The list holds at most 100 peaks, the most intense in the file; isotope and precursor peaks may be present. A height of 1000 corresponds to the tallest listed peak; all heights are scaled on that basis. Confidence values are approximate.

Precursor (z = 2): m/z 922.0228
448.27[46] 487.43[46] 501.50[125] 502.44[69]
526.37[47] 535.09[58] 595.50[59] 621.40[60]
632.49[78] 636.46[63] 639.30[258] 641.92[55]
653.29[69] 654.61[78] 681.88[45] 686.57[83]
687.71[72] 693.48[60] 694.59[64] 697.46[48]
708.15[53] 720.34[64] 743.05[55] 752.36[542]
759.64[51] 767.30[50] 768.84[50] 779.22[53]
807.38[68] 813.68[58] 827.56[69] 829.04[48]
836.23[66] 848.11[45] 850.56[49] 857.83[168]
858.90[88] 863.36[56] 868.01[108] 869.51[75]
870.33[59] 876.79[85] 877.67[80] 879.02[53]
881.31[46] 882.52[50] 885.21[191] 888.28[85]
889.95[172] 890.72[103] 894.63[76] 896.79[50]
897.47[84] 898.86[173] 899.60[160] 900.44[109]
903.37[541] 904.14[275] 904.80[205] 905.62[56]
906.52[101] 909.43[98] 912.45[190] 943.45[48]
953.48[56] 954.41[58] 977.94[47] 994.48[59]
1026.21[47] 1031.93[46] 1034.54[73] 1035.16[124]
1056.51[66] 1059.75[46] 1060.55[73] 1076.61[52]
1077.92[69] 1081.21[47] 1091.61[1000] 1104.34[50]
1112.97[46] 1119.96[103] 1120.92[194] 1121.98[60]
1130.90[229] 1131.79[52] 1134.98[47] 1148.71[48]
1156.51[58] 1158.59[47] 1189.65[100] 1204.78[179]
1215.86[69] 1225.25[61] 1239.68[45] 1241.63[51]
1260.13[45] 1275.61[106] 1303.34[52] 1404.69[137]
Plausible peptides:
1) VILIEALPNILNMFDK - 99%
Modified residues: none | Elemental formula: C86H143N19O23S | Backbone bonds with an ion: 7 of 15 | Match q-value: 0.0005 | Source protein: External NADH-ubiquinone oxidoreductase 2, mitochondrial (NDE2, Q07500) | Measured neutral mass: 1842.031 Da | Residues the ladder does not order: V1-I4, N9-I10, N12-K16
Labelled peaks:
1091.61  y9
752.36  b7
639.30  b6
1204.78  y10
1404.69  y12
1275.61  y11
1189.65  b11
621.40  b6-H2O
994.48  y8
1076.61  b10
767.30  y6

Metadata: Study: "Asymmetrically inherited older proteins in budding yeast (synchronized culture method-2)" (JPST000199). Species: Saccharomyces cerevisiae. The study seeks yeast proteins whose older copies are preferentially retained by mother cells at division, which may contribute to replicative aging. Virgin G1 cells were grown through one synchronized cycle while newly synthesized proteins were labelled with stable-isotope amino acids; mother and daughter cells were then separated and their proteomes analysed in three datasets, each fractionated. Sample conditions: run type: fraction series; material: mother cells; time: one synchronized cell cycle from virgin G1 cells; fraction: 4. Digest: trypsin. For these measurements the instrument was LTQ Orbitrap. The fragment scans are low resolution (about ±0.5 m/z).